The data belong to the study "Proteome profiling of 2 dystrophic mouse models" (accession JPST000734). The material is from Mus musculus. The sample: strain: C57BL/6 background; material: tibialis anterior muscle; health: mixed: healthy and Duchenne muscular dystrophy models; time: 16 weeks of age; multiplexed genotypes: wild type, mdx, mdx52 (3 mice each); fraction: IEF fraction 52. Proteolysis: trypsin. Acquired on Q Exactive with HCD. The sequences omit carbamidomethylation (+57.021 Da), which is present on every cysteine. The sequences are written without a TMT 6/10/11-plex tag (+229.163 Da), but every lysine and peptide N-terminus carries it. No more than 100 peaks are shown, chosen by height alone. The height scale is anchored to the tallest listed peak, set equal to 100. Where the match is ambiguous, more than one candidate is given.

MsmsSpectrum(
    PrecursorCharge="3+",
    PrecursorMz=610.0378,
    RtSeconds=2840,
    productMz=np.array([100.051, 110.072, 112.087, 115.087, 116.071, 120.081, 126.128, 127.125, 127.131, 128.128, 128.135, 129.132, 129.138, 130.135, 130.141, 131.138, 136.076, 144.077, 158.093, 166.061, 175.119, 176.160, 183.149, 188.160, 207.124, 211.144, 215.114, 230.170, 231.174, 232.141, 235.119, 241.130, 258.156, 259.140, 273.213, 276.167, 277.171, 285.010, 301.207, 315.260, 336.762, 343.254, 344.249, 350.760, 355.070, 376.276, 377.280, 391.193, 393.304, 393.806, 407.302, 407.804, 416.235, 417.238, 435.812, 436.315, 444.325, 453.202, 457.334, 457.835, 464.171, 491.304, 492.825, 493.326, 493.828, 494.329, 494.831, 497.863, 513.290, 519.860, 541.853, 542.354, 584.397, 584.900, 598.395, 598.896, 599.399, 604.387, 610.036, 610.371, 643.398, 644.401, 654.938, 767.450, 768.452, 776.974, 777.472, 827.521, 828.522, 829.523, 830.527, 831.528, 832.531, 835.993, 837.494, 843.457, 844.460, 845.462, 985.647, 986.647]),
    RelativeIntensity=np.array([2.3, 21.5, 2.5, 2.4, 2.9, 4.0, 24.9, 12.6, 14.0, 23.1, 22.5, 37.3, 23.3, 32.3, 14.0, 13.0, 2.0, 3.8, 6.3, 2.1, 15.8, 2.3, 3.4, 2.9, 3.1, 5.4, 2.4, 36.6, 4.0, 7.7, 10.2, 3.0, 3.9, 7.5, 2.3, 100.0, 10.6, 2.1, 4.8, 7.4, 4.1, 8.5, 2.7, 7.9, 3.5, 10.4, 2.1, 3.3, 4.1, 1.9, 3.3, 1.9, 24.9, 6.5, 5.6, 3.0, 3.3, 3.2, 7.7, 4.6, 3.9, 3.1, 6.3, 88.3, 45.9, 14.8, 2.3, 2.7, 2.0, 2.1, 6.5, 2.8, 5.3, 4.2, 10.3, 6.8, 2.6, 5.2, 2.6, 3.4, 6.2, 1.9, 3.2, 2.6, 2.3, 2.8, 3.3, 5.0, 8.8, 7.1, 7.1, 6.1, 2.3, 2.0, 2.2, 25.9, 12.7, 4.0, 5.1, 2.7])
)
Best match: IKLGDPLLEDTR [secure]
Modified residues: only the fixed ones
Formula: C76[13C]8H144N18[15N]2O24
Theoretical neutral mass: 1827.0871 Da
Intensity explained: 75%
Backbone bonds with an ion: 11 of 11
From protein: 4-trimethylaminobutyraldehyde dehydrogenase (Aldh9a1, Q9JLJ2)
Interpreted peaks:
112.09 → immonium R-NH3
126.13 → tag reporter
127.13 → tag reporter
127.13 → tag reporter
128.13 → tag reporter
128.14 → tag reporter
129.13 → tag reporter
129.14 → tag reporter
130.14 → tag reporter
130.14 → tag reporter
131.14 → tag reporter
158.09 → y1-NH3
175.12 → y1
183.15 → int(PL-CO)
211.14 → int(PL)
230.17 → tag ion
231.17 → tag ion M+1
258.16 → y2-H2O
259.14 → y2-NH3
276.17 → y2
277.17 → y2 M+1
315.26 → a1
343.25 → b1
350.76 → b2^2+
391.19 → y3
407.30 → b3^2+
407.80 → b3^2+ M+1
435.81 → b4^2+
436.32 → b4^2+ M+1
493.33 → b5^2+
493.83 → b5^2+ M+1
494.33 → b5^2+ M+2
494.83 → b5^2+ M+3
541.85 → b6^2+
542.35 → b6^2+ M+1
598.40 → b7^2+
598.90 → b7^2+ M+1
599.40 → b7^2+ M+2
610.04 → precursor^3+
610.37 → precursor^3+ M+1
643.40 → int(KLGD)
644.40 → int(KLGD) M+1
654.94 → b8^2+
776.97 → b10^2+
777.47 → b10^2+ M+1
843.46 → y7
844.46 → y7 M+1
845.46 → y7 M+2
985.65 → b5
986.65 → b5 M+1